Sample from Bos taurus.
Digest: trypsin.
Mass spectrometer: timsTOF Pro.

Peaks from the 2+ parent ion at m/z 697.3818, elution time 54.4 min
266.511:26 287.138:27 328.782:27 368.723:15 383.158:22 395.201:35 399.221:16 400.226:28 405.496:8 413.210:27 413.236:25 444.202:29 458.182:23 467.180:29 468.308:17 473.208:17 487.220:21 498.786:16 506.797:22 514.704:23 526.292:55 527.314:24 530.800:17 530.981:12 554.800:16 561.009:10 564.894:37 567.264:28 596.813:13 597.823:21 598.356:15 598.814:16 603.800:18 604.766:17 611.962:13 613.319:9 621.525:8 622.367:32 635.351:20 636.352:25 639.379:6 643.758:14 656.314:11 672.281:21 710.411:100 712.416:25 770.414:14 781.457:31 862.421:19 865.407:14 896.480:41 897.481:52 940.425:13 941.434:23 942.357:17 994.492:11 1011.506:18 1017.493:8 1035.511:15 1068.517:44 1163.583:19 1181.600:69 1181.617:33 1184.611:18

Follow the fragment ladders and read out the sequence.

The precursor's neutral mass is 1392.749 Da, given m/z 697.3818 and charge 2+.

We read the y series from the C-terminus, starting from water plus a proton (19.018):
y(n) 413.210: +394.192 = an unread stretch
y(n) 526.292: +113.082 = L/I
y(n) 639.379: +113.087 = L/I
y(n) 710.411: +71.032 = A
y(n) 781.457: +71.046 = A
y(n) 896.480: +115.023 = D
y(n) 1011.506: +115.026 = D
y(n) 1068.517: +57.011 = G
y(n) 1181.617: +113.100 = L/I
The whole peptide (MH+) lies 212.14 above the last y ion, matching a mass that would fit L/I + V

These singly charged ions give only part of the sequence: <212.14>LGDDAALL<394.192>. Read L as L or I.

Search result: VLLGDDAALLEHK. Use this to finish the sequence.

VL accounts for the 212.14 gap (calc. 212.152).
EHK accounts for the 394.192 gap (calc. 394.196).
The whole peptide comes to 1392.761 Da, against 1392.749 measured.

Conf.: 0.99
Matched peaks: 395.201 (y(3)-18) | 399.221 (internal-LLGD) | 413.210 (y(3)) | 526.292 (y(4)) | 613.319 (b(6)) | 622.367 (y(5)-17) | 639.379 (y(5)) | 710.411 (y(6)) | 781.457 (y(7)) | 896.480 (y(8)) | 994.492 (y(9)-17) | 1011.506 (y(9)) | 1068.517 (y(10)) | 1163.583 (y(11)-18) | 1181.617 (y(11))